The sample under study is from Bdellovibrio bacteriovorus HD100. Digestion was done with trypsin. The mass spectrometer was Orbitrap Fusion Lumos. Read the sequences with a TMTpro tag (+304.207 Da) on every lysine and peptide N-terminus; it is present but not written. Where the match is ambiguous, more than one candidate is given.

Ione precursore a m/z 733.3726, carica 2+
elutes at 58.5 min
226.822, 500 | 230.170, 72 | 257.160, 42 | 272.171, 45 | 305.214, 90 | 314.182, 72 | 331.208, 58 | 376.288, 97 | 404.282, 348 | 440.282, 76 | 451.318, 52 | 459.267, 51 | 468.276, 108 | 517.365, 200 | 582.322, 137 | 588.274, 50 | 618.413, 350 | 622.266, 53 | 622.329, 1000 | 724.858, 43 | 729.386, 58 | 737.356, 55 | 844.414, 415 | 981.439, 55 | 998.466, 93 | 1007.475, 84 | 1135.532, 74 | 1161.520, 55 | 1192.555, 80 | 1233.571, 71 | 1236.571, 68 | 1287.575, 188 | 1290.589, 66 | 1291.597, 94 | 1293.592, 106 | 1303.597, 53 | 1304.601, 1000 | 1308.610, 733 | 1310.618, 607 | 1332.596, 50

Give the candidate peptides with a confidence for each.
* YNFDYQGVR: confident, 99%

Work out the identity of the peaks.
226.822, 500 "unknown" | 230.170, 72 "unknown" | 257.160, 42 "y2-NH3" | 272.171, 45 "unknown" | 305.214, 90 "cleaved tag" | 314.182, 72 "y3-NH3" | 331.208, 58 "y3" | 376.288, 97 "unknown" | 404.282, 348 "unknown" | 440.282, 76 "a1" | 451.318, 52 "unknown" | 459.267, 51 "y4" | 468.276, 108 "b1" | 517.365, 200 "unknown" | 582.322, 137 "b2" | 588.274, 50 "unknown" | 618.413, 350 "unknown" | 622.266, 53 "unknown" | 622.329, 1000 "y5" | 724.858, 43 "p-NH3 2+" | 729.386, 58 "b3" | 737.356, 55 "y6" | 844.414, 415 "b4" | 981.439, 55 "y8-NH3" | 998.466, 93 "y8" | 1007.475, 84 "b5" | 1135.532, 74 "b6" | 1161.520, 55 "unknown" | 1192.555, 80 "b7" | 1233.571, 71 "unknown" | 1236.571, 68 "unknown" | 1287.575, 188 "unknown" | 1290.589, 66 "unknown" | 1291.597, 94 "unknown" | 1293.592, 106 "unknown" | 1303.597, 53 "unknown" | 1304.601, 1000 "unknown" | 1308.610, 733 "unknown" | 1310.618, 607 "unknown" | 1332.596, 50 "unknown"

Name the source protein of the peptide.
Bacterial surface antigen (Bd2495, Q6MKB1), residues 255 to 263.